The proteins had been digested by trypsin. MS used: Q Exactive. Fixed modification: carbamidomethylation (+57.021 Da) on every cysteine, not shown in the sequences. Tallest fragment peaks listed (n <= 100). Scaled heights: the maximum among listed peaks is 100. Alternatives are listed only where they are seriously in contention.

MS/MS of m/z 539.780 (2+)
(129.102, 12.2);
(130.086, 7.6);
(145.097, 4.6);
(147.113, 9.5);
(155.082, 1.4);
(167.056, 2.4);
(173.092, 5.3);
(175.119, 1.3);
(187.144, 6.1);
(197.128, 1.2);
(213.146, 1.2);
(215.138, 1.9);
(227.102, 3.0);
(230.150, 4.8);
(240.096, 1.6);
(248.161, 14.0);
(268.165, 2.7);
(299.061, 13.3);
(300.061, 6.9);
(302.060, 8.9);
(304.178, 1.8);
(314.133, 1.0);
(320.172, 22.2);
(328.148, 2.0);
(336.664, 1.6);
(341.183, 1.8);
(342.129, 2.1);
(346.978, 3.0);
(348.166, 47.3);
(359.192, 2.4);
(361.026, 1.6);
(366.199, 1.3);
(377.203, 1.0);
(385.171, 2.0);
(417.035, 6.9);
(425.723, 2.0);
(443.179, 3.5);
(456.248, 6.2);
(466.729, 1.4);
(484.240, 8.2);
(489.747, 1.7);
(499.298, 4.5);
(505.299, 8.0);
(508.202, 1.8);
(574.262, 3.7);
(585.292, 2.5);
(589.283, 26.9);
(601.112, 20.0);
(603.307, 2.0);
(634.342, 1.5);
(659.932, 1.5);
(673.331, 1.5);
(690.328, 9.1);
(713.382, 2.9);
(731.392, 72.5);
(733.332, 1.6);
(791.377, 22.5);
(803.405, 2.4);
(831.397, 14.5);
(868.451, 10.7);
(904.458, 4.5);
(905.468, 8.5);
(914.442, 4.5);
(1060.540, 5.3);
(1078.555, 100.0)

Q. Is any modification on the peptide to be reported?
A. Yes, the peptide has cyclisation to pyroglutamate on the N-terminus.

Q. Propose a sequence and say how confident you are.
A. [-17.0265]-QVHPETGVTK, very high

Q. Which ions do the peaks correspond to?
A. 129.102 = y1-H2O, 130.086 = y1-NH3, 147.113 = y1, 227.102 = int(PE), 230.150 = y2-H2O, 248.161 = y2, 320.172 = a3, 328.148 = int(PET), 348.166 = b3, 359.192 = int(TGVT), 366.199 = y7++, 385.171 = int(PETG), 425.723 = y8-H2O++, 466.729 = b9++, 484.240 = int(PETGV), 505.299 = y5, 574.262 = b5, 585.292 = int(PETGVT), 634.342 = y6, 713.382 = y7-H2O, 731.392 = y7, 803.405 = a8, 831.397 = b8, 868.451 = y8, 914.442 = b9-H2O, 1078.555 = prec

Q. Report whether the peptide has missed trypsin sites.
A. Zero missed sites.

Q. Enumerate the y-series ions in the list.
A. y1, y2, y5, y6, y7 and y8.

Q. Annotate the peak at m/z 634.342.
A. m/z 634.342: y6, the last 6 residues (ETGVTK), charge 1+.

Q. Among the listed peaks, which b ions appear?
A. b3, b5, b8 and b9.